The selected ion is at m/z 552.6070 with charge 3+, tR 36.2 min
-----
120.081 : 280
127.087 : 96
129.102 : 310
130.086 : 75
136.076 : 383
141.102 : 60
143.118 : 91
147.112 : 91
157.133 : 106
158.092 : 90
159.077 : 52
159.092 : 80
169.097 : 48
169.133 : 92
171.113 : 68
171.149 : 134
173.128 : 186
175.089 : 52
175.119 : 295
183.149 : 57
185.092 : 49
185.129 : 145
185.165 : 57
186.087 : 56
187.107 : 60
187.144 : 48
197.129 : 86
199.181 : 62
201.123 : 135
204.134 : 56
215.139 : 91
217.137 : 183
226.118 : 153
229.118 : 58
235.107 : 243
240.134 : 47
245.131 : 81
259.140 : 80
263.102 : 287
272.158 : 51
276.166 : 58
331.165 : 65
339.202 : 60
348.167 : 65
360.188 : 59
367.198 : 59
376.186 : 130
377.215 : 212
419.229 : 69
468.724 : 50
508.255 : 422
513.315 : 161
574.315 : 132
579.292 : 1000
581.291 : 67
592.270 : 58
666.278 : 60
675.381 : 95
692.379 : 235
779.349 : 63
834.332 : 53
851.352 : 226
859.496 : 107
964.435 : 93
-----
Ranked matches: {"ANKYDGSDLIAMTTR": "secure, 99%"}
Molecular formula: C69H114N20O25S; Monoisotopic mass: 1654.7985 Da; Explained intensity: 46%; Bond coverage: 9 of 14; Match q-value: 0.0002
Assignments: Y immonium = 136.08 | internal IA-CO = 157.13 | a2 = 158.09 | y1 = 175.12 | internal IA = 185.13 | b2 = 186.09 | internal DL-CO = 201.12 | internal DL = 229.12 | y2-NH3 = 259.14 | y2 = 276.17 | y3-NH3 = 360.19 | y3 = 377.22 | y4 = 508.26 | y5 = 579.29 | b5 = 592.27 | y6 = 692.38 | b8-NH3 = 834.33 | b8 = 851.35 | b9 = 964.44

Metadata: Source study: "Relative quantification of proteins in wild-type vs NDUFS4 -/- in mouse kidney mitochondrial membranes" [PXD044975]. Species: Mus musculus. The study examines how loss of complex I subunit NDUFS4, in a mouse model of Leigh syndrome, affects complex I structure, assembly and function. This dataset gives label-free relative quantification of proteins in kidney mitochondrial membranes from wild-type and ndufs4 knockout littermates, with repeated injections of one sample per genotype. Sample conditions: material: kidney mitochondrial membranes; genotype: wild type; health: healthy; time: age 4-5 weeks. The digesting enzyme was trypsin. Peptides were fragmented with HCD and the spectra were recorded on Q Exactive HF.